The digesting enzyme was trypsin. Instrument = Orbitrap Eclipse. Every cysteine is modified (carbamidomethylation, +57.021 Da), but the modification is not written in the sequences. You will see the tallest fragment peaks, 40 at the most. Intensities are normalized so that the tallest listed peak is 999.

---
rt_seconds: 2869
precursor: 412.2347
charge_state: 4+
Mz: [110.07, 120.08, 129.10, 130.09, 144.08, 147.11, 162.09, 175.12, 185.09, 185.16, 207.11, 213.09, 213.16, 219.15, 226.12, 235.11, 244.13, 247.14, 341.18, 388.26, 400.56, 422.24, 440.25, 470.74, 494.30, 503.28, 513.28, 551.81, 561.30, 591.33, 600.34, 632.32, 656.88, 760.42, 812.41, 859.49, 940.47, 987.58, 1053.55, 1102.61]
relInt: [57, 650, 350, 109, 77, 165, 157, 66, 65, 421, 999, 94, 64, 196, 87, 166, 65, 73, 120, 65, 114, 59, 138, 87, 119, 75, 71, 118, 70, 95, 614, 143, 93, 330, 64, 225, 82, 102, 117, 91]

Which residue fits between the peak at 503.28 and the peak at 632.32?
The match is glutamate (E): gap 129.04, residue mass 129.04.

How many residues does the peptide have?
Its length is 14 residues.

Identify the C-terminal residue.
Lysine (K)

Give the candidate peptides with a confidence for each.
SFVLPDKVKEDQIK 99%

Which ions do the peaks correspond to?
- 207.11: a2
- 120.08: Imm-F
- 600.34: y10^2+
- 185.16: VL-CO internal
- 129.10: y1-H2O
- 760.42: y6
- 859.49: y7
- 219.15: FV-CO internal
- 235.11: b2
- 147.11: y1
- 632.32: y5
- 440.25: PDKV internal
- 341.18: PDK internal
- 494.30: y8^2+
- 551.81: y9^2+
- 400.56: y10^3+
- 130.09: y1-NH3
- 987.58: y8
- 591.33: y10-H2O^2+
- 213.09: PD internal
- 656.88: y11^2+
- 1102.61: y9
- 503.28: y4
- 247.14: FV internal
- 244.13: DK internal
- 185.09: PD-CO internal
- 388.26: y3
- 213.16: VL internal

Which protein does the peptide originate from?
Heat shock protein HSP28 (HSP28, S8F5A4), residues 234 to 247.